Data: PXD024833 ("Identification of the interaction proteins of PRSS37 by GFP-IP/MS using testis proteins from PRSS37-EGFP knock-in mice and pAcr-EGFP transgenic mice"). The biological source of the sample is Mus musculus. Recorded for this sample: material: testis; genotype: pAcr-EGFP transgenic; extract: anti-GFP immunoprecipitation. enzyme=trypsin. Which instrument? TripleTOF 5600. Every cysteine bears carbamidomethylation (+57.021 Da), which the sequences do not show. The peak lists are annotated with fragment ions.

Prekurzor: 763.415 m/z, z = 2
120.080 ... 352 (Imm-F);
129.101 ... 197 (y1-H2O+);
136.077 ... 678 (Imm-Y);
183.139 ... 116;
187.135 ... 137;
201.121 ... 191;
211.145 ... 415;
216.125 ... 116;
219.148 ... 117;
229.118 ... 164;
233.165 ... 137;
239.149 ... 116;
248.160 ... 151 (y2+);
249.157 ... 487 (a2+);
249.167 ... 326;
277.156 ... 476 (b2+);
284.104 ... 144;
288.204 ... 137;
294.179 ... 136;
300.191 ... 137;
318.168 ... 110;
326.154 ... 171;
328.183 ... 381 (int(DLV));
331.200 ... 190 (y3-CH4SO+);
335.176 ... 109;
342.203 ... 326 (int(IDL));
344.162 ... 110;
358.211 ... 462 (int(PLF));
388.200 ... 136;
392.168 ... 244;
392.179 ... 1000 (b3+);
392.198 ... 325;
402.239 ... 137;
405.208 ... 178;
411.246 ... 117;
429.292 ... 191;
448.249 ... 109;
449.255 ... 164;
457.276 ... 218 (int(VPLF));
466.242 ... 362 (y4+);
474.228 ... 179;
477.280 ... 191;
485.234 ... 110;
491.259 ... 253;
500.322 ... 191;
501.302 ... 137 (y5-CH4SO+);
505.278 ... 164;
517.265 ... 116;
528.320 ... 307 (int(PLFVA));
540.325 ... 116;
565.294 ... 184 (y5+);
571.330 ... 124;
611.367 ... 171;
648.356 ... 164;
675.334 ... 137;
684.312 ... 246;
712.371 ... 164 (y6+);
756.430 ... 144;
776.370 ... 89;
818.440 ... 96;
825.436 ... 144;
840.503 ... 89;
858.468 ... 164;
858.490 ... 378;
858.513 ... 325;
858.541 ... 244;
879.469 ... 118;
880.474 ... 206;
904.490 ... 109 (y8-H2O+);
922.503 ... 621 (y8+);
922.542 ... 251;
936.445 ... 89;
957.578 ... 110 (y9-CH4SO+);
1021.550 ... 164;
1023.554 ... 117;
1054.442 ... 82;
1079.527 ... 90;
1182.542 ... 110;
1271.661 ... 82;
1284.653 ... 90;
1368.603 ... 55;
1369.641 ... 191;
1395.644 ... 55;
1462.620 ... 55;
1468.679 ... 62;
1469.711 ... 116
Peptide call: YIDLVPLFVAM[+15.9949]TK
Reliability: 0.99
Monoisotopic mass: 1524.8262 Da
Matched intensity: 40%
From protein: WD repeat-containing protein 35 (Wdr35, Q8BND3)
Taxon: Mus musculus
Measured neutral mass: 1524.815 Da
Stretches of unproven order: Y1-I2, L4-V5, P6-L7, A10-M11, T12-K13